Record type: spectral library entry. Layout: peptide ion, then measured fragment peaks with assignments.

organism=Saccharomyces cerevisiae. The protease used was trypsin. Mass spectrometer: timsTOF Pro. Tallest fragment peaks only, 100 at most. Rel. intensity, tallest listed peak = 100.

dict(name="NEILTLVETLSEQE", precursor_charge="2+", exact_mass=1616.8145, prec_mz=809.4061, msms=[
    (258.108, 26, "y2-H2O"),
    (259.086, 49),
    (259.093, 39, "y2-NH3"),
    (276.117, 55, "y2"),
    (300.116, 18),
    (312.158, 25),
    (326.168, 15),
    (327.143, 14),
    (329.134, 14),
    (329.175, 10),
    (345.138, 18, "int(SEQ)"),
    (352.192, 12),
    (357.176, 29, "b3"),
    (388.134, 40, "y3-NH3"),
    (405.162, 14, "y3"),
    (413.275, 15),
    (425.237, 12),
    (427.290, 23, "int(LTLV)"),
    (431.211, 57, "int(ETLS)"),
    (433.208, 11),
    (441.303, 10, "int(ILTL)"),
    (453.233, 16, "b4-NH3"),
    (457.152, 12),
    (470.258, 22, "b4"),
    (474.179, 15, "y4-H2O"),
    (476.162, 16),
    (477.171, 17),
    (492.191, 87, "y4"),
    (492.318, 11),
    (525.768, 10),
    (527.282, 13),
    (538.321, 41),
    (542.242, 20),
    (546.160, 10),
    (553.304, 14),
    (554.819, 12),
    (555.285, 14),
    (556.337, 11),
    (557.296, 9),
    (558.178, 10),
    (562.327, 15),
    (563.824, 15),
    (566.284, 12),
    (571.306, 26, "b5"),
    (584.628, 16),
    (596.855, 13),
    (598.329, 18),
    (605.277, 30, "y5"),
    (611.374, 9),
    (621.359, 21),
    (639.362, 12),
    (640.126, 10),
    (640.364, 24),
    (641.313, 24),
    (649.349, 10),
    (652.259, 9),
    (653.277, 10),
    (653.338, 10),
    (656.407, 10),
    (657.380, 43),
    (659.336, 12),
    (661.243, 10),
    (662.851, 10),
    (666.378, 98, "b6-H2O"),
    (670.370, 13),
    (672.383, 10),
    (674.834, 14),
    (684.393, 15, "b6"),
    (685.363, 13),
    (685.387, 30),
    (686.332, 10),
    (688.313, 71, "y6-H2O"),
    (704.857, 10),
    (706.323, 41, "y6"),
    (727.908, 14),
    (749.431, 10),
    (752.457, 13),
    (755.459, 11, "a7"),
    (765.425, 30),
    (783.421, 18),
    (783.456, 100, "b7"),
    (787.378, 22),
    (817.350, 22, "y7-H2O"),
    (835.362, 25, "y7"),
    (837.502, 15),
    (873.471, 10),
    (883.543, 16),
    (891.475, 13),
    (894.477, 10),
    (918.434, 11),
    (934.431, 24, "y8"),
    (986.551, 26),
    (986.902, 16),
    (1015.499, 10),
    (1015.564, 10),
    (1108.626, 28, "b10-H2O"),
    (1127.611, 16),
    (1159.548, 14),
    (1213.637, 10),
    (1262.652, 11)
])
Match confidence: 0.90